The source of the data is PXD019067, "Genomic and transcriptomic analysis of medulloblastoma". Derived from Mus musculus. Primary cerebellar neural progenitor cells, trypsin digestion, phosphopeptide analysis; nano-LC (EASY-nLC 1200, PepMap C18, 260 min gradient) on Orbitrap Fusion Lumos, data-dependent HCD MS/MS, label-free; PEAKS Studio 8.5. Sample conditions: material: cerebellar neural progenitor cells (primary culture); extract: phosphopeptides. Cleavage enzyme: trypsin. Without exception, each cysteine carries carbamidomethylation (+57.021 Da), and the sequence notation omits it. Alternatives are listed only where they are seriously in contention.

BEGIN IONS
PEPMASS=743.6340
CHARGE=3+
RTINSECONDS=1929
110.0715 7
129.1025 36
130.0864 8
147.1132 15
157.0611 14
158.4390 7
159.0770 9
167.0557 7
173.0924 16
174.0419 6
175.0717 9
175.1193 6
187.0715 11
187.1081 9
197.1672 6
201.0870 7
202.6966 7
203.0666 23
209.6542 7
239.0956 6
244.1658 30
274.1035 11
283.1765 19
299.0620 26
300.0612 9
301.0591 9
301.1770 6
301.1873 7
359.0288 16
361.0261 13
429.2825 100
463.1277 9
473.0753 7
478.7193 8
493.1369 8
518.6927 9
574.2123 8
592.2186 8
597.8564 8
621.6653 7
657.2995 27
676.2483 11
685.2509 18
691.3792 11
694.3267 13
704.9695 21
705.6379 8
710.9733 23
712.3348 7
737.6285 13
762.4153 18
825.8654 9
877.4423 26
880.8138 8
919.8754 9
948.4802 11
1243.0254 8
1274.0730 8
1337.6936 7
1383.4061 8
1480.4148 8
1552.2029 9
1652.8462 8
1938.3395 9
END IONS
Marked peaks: 110.0715 [Imm-H] | 129.1025 [y1-H2O+] | 130.0864 [y1-NH3+] | 147.1132 [y1+] | 283.1765 [internal PGK] | 429.2825 [y4+] | 592.2186 [b10-H3PO4++] | 685.2509 [b12-H3PO4++] | 691.3792 [y6+] | 710.9733 [precursor-H3PO4+++] | 737.6285 [precursor-H2O+++] | 762.4153 [y7+] | 877.4423 [y8+] | 948.4802 [y9+]
Assignment: EKEHCDS[+79.9663]EGEADAFDPGKK
Est. probability: 90%
Theoretical neutral mass: 2227.8729 Da
Error: +3.3 ppm
Matched intensity: 38%
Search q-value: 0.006
From protein: Bromodomain-containing protein 9 (Brd9, Q3UQU0)
Measured neutral mass: 2227.880 Da
Order not shown by the fragments: E1-E10, F14-D15, P16-K18